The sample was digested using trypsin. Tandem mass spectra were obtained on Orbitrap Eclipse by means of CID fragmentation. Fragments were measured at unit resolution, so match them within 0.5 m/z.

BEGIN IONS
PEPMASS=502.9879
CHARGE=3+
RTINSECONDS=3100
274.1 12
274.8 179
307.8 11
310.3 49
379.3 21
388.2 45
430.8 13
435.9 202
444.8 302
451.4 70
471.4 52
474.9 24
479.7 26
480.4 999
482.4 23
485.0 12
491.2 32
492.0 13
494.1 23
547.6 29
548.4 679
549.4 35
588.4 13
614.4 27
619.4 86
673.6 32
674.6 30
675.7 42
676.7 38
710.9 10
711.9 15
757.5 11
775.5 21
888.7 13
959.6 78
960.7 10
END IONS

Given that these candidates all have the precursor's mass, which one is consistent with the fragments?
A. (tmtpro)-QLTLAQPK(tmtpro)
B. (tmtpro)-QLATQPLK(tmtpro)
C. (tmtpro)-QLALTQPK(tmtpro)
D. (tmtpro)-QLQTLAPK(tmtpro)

Best fit: D
Matched b and y fragment ions: 6 for A, 1 for B, 5 for C and 9 for D.

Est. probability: 99%
Peak identities: {"451.4": "y1", "548.4": "y2", "274.8": "y2²⁺", "619.4": "y3", "310.3": "y3²⁺", "775.5": "b4", "388.2": "b4²⁺", "888.7": "b5", "444.8": "b5²⁺", "959.6": "b6", "480.4": "b6²⁺", "379.3": "b4-H2O²⁺", "435.9": "b5-H2O²⁺", "471.4": "b6-H2O²⁺", "549.4": "y2 iso1", "960.7": "b6 iso1"}